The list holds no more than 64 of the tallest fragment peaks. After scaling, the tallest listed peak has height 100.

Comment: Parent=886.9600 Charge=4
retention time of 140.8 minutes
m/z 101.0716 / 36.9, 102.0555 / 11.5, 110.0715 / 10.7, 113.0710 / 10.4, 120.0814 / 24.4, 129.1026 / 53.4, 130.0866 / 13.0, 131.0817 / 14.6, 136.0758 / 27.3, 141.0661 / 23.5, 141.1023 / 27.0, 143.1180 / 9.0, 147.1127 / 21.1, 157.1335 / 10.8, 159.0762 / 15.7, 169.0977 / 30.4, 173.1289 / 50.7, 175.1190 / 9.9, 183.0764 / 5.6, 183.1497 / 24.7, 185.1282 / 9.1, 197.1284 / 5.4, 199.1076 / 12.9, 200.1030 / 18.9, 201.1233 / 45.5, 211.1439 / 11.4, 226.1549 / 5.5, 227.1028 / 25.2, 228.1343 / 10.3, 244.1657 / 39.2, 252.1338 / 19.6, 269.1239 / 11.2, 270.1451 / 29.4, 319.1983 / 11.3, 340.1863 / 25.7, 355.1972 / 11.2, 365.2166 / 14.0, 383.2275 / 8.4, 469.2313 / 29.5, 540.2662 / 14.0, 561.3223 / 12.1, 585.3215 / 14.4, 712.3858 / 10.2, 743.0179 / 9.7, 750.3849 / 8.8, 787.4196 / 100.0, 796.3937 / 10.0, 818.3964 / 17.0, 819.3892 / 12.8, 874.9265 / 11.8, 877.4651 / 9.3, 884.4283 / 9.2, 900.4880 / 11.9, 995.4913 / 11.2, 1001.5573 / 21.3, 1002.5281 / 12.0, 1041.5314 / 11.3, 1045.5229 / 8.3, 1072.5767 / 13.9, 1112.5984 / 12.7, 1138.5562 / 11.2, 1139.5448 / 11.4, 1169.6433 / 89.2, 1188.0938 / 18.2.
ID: GTQGAEEVLRAHEEQLKEAQAVPATLPELEATK via the M+1 peak - fairly confident; GTQGAEEVLRAHEEQLKEAQ[Deamidated]AVPATLPELEATK - doubtful
Modified residues: none; Intensity explained: 55%; Bond coverage: 13 of 32; Measured neutral mass: 3543.811 Da (M+1 peak); Residues whose order the peaks leave open: G1-T2, Q3-R10, A11-Q15, K17-A21, P27-E28, L29-E30, A31-T32
Peak annotations under the best match: y7 at 787.4196, y11 at 1169.6433, y1-H2O at 129.1026, imm(Q) at 101.0716, int. PELE at 469.2313, int. PAT at 270.1451, int. LPE at 340.1863, b2-H2O at 141.0661, y9 at 1001.5573, y1 at 147.1127, int. PAT-H2O at 252.1338, b22++ at 1188.0938, b15++ at 818.3964, b2 at 159.0762, a2 at 131.0817, y11++ at 585.3215, int. PELEA at 540.2662, y10 at 1072.5767, y1-NH3 at 130.0866, y5 at 561.3223, y8 at 900.4880, b16++ at 874.9265, imm(E) at 102.0555, b10 at 1041.5314, y3 at 319.1983, b3-H2O at 269.1239, b21++ at 1138.5562, imm(H) at 110.0715, int. PATL at 383.2275

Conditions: Taxon: Homo sapiens. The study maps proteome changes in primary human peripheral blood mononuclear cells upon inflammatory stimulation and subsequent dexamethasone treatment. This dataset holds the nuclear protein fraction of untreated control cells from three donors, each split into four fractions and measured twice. The sample: material: peripheral blood mononuclear cells; treatment: untreated control; extract: nuclear proteins; method: Q Exactive LC-MS/MS. Proteins were digested with trypsin. Fragmentation used: HCD.